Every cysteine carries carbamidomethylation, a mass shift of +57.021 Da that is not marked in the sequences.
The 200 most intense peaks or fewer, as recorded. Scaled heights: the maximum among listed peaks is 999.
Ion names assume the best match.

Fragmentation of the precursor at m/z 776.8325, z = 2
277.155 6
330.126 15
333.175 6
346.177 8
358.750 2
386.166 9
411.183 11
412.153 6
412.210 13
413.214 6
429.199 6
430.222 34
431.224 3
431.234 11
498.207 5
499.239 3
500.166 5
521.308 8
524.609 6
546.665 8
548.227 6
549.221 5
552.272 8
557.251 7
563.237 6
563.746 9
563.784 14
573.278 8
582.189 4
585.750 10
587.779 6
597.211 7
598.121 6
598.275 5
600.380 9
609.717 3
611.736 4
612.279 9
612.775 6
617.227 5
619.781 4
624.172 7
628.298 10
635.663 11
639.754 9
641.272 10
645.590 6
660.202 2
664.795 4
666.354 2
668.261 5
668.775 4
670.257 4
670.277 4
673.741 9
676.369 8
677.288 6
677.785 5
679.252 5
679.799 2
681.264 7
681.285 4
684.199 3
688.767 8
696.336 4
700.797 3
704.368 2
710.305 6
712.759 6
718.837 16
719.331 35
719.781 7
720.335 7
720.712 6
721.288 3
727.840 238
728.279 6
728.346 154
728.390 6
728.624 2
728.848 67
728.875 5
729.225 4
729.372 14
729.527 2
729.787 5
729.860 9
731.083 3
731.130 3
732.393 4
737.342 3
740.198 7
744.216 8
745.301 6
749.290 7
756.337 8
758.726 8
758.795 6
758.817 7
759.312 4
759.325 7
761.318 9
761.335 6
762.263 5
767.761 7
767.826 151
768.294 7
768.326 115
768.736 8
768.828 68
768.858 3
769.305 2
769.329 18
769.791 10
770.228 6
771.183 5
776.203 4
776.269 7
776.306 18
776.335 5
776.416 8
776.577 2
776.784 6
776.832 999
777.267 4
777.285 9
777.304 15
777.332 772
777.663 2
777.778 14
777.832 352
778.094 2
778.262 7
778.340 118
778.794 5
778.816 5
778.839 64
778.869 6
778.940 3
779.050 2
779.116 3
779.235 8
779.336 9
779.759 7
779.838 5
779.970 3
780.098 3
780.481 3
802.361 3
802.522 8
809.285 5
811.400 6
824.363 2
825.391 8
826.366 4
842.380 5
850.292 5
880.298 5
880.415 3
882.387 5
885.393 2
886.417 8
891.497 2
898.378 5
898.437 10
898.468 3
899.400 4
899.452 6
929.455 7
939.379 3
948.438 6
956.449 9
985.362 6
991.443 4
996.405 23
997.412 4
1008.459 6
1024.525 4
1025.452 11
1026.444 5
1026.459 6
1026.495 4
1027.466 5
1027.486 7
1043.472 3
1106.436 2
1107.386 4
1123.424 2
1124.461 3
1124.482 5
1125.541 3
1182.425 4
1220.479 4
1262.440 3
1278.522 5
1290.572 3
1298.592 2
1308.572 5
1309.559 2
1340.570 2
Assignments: y3 +GEK 333.175 | y4 +P 430.222 | y6 +AS(ph) 668.261 | y7 +R 824.363 | y8 +D 939.379 | y9 +G 996.405 | y10 +Q 1124.482 | y11^2 +V 612.279 | b3 +EAE 330.126 | b4 +V 429.199 | b5 +Q 557.251 | b8 +GDR 885.393 | b9 +A 956.449 | b10 +S(ph) 1123.424 | b11 +P 1220.479 | y4-H2O 412.210 | y5-H3PO4 499.239 | y9-H3PO4 898.437 | y10-H3PO4 1026.495 | y10-H2O 1106.436 | y11-H3PO4 1125.541 | b4-H2O 411.183 | b10-H3PO4 1025.452 | b13-H3PO4 1308.572 | precursor-H3PO4^2 727.840 | precursor-H2O^2 767.826 | precursor^2 776.832 | y4-H2O iso1 413.214 | y4 iso1 431.224 | y11^2 iso1 612.775 | precursor-H3PO4^2 iso1 728.346 | precursor-H3PO4^2 iso2 728.848 | precursor-H2O^2 iso1 768.326 | precursor-H2O^2 iso2 768.828 | precursor-H2O^2 iso3 769.329 | y9 iso1 997.412 | b10-H3PO4 iso1 1026.459 | b10-H3PO4 iso2 1027.466
Match: EAEVQGDRAS(ph)PGEK
ID confidence: confident, 99%
Other possibilities: none
Modifications: phosphorylation on S10; Calculated mass: 1551.6566 Da; Precursor error: -4.0 ppm; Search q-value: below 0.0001; Protein match: Periaxin (PRX, Q9BXM0); Position in protein: 1073-1086; Taxon: Homo sapiens; Order not fixed by the main ion series: E1-E3, G12-K14

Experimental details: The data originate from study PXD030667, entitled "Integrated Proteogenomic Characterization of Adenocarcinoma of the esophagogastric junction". organism=Homo sapiens. Enzyme used for proteolysis: trypsin. Instrument of acquisition: autoflex.